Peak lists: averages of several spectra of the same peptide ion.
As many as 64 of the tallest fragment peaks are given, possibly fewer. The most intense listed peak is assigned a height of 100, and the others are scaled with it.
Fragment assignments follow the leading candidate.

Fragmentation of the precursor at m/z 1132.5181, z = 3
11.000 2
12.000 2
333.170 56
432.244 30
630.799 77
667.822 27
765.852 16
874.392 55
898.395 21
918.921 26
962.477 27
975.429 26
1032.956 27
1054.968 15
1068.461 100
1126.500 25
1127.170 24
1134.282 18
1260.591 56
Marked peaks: 333.170 y3 +EGK, 432.244 y4 +V, 1260.591 y13, 630.799 y13²⁺, 898.395 y18²⁺, 874.392 b15²⁺, 975.429 b17²⁺ +SD, 1032.956 b18²⁺ +D, 1068.461 b19²⁺ +A, 1126.500 prec-H2O³⁺
First choice: LYRPTDDPDLDDIAFSDDAPSDAQASTAVEGK
ID confidence: 60%
Other candidates: another sequence or form - 40%

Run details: The sample comes from Zea mays. Fragmented by CID.